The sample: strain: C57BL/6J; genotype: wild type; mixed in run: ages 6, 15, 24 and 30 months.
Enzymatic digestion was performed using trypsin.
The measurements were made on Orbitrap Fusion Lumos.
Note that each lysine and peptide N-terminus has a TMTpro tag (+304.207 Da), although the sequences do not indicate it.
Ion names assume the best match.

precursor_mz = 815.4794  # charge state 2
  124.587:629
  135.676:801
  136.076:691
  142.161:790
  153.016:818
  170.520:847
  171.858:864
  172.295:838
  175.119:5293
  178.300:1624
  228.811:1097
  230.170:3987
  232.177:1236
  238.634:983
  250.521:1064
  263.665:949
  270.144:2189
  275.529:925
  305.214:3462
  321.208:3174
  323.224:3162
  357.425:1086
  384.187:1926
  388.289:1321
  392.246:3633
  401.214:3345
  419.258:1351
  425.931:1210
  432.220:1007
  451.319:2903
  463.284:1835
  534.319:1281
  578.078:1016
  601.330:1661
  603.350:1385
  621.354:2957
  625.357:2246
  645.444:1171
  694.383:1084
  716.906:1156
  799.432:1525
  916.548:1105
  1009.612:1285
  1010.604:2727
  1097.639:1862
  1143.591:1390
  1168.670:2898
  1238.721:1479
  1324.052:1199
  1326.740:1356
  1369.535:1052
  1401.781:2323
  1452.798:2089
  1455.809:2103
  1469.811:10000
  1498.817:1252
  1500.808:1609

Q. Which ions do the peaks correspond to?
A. 175.119 = y1, 401.214 = y3, 601.330 = y5, 1009.612 = y9, 1238.721 = y12, 392.246 = b1, 463.284 = b2, 534.319 = b3, 621.354 = b4, 916.548 = b7, 384.187 = y3-NH3, 603.350 = b4-H2O, 305.214 = intact tag

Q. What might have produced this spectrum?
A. SAASPVVISIPER
Reliability: near certain
Alternatives: none in contention

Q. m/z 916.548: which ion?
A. That peak, m/z 916.548, is b7: the first 7 residues (SAASPVV), charge 1+.

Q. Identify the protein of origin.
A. Protein SON (Son, Q9QX47), residues 1791 to 1803.

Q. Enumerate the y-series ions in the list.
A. y1, y3, y5, y9 and y12.